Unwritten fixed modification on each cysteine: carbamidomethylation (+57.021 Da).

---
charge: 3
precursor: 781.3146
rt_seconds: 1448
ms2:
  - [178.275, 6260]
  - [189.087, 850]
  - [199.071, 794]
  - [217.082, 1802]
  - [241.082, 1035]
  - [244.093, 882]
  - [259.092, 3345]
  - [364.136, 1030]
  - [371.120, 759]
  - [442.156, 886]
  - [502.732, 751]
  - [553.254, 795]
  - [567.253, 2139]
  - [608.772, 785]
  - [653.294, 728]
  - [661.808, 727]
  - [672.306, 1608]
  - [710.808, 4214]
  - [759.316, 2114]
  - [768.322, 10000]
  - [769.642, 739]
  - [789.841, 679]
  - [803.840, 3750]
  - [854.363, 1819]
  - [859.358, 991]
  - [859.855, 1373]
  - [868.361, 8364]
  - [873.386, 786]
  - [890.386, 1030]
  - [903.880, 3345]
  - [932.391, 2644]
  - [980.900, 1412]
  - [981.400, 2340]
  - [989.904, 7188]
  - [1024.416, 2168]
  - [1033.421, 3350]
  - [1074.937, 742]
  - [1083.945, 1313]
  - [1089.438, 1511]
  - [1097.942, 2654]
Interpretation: ERRDDFANETADDAEAGDSEE - 0.99
PTMs: none; Calculated monoisotopic mass: 2340.9214 Da; Matched intensity: 81%; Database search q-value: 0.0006; Observed mass: 2340.922 Da; Order not fixed by the main ion series: E1-D5, F6-N8, T10-A11
Fragment matches:
int(SE-CO)	189.09
int(SE-H2O)	199.07
int(SE)	217.08
int(NE)	244.09
y2-H2O	259.09
y3	364.14
b8++	502.73
b9++	567.25
b10-H2O++	608.77
b11++	653.29
b5	672.31
b12++	710.81
b13-H2O++	759.32
b13++	768.32
b14++	803.84
b15-H2O++	859.36
b15-NH3++	859.86
b15++	868.36
b7-NH3	873.39
b16++	903.88
b17++	932.39
b18-H2O++	980.90
b18-NH3++	981.40
b18++	989.90
b19-H2O++	1024.42
b19++	1033.42
b20-NH3++	1089.44
b20++	1097.94

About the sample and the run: Protein cleavage by trypsin. MS instrument: Orbitrap Fusion Lumos.